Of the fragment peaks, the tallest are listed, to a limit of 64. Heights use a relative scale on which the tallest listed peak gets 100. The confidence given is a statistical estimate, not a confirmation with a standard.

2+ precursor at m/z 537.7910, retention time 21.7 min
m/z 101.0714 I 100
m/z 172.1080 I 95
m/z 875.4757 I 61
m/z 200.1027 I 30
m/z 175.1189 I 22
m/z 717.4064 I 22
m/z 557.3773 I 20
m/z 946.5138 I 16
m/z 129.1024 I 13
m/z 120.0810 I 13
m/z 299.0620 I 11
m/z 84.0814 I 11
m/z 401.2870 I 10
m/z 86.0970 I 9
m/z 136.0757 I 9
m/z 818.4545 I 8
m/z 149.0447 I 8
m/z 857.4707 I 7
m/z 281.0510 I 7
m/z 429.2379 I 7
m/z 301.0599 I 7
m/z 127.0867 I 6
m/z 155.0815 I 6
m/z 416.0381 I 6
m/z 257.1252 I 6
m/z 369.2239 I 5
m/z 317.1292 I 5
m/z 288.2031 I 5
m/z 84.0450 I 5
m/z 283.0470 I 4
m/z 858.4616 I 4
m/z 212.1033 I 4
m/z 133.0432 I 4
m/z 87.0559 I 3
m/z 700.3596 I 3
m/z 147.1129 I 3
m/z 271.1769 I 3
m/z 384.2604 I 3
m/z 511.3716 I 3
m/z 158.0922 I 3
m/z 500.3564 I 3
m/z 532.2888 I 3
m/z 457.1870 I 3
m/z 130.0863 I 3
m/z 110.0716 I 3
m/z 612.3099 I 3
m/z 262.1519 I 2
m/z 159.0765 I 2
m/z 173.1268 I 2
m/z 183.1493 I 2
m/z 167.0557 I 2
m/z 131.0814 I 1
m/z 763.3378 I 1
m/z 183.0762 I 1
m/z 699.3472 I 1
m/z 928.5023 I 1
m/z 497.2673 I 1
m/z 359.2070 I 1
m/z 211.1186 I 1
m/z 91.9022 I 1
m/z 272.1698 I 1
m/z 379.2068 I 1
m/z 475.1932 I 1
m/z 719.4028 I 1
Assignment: [Carbamidomethyl]-AAGTC[Carbamidomethyl]GVLLR
Estimated confidence: 80%
Competing matches: none in contention
Observed mass: 1073.567 Da
Matched peaks:
imm(L/I)	86.0970
a1	101.0714
internal GT-CO	131.0814
imm(C(cam))	133.0432
y1-NH3	158.0922
internal GT	159.0765
a2	172.1080
y1	175.1189
b2	200.1027
b3	257.1252
y2-NH3	271.1769
y2	288.2031
internal C[Carbamidomethyl]GV	317.1292
y6++	359.2070
y3-NH3	384.2604
y3	401.2870
y8-H2O++	429.2379
y4	500.3564
y5	557.3773
y6	717.4064
y7	818.4545
y8-H2O	857.4707
y8	875.4757
y9-H2O	928.5023
y9	946.5138

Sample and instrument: Origin (species): Homo sapiens. Sample conditions: strain: HEK293T; material: cells; treatment: paclitaxel (mitotic arrest); time: mitosis; medium: DMEM with 10% fetal bovine serum; extract: anti-FLAG immunoprecipitation, in-gel digest. Proteolysis was carried out with trypsin. Mass spectrometer: Q Exactive HF. Fragmentation method: HCD.